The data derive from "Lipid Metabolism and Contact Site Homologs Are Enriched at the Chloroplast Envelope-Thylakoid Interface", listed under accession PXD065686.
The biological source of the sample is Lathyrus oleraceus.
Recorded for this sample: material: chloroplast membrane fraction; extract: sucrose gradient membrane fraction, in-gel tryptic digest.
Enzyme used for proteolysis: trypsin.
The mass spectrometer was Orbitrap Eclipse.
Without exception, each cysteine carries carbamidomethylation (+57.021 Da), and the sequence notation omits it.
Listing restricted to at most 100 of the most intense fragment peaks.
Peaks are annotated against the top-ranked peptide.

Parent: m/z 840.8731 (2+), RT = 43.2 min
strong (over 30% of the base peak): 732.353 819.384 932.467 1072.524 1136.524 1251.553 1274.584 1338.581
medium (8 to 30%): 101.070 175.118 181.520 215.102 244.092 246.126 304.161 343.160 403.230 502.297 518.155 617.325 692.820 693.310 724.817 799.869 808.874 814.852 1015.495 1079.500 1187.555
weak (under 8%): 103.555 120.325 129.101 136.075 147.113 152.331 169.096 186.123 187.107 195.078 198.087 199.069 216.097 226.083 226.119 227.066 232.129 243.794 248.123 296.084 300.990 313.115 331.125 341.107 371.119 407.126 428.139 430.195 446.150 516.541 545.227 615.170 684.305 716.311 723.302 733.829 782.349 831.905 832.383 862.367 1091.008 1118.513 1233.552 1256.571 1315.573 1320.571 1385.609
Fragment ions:
m/z 101.070: immonium Q
m/z 175.118: y1
m/z 187.107: a2
m/z 198.087: internal QS-H2O
m/z 215.102: b2
m/z 216.097: internal QS
m/z 244.092: internal DQ
m/z 304.161: y2
m/z 313.115: internal DQS-H2O
m/z 331.125: internal DQS
m/z 343.160: b3
m/z 403.230: y3
m/z 430.195: b4
m/z 446.150: internal DQSD
m/z 502.297: y4
m/z 617.325: y5
m/z 724.817: y13-H2O++
m/z 732.353: y6
m/z 733.829: y13++
m/z 808.874: precursor-CH4SO++
m/z 819.384: y7
m/z 862.367: b8
m/z 932.467: y8
m/z 1072.524: y10-CH4SO
m/z 1079.500: y9
m/z 1118.513: y10-H2O
m/z 1136.524: y10
m/z 1187.555: y11-CH4SO
m/z 1233.552: y11-H2O
m/z 1251.553: y11
m/z 1274.584: y12-CH4SO
m/z 1320.571: y12-H2O
m/z 1338.581: y12
Best hit: VDQSDGM(ox)LSDDVVER, probability 99%
PTMs: oxidation on M7
Backbone bonds with an ion: 13 of 14
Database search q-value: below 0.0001
Protein: Ferulic acid decarboxylase 1 (KIW84_046432, A0A9D5AY76)
Location: 99-113
Organism: Pisum sativum
Order not fixed by the main ion series: V1-D2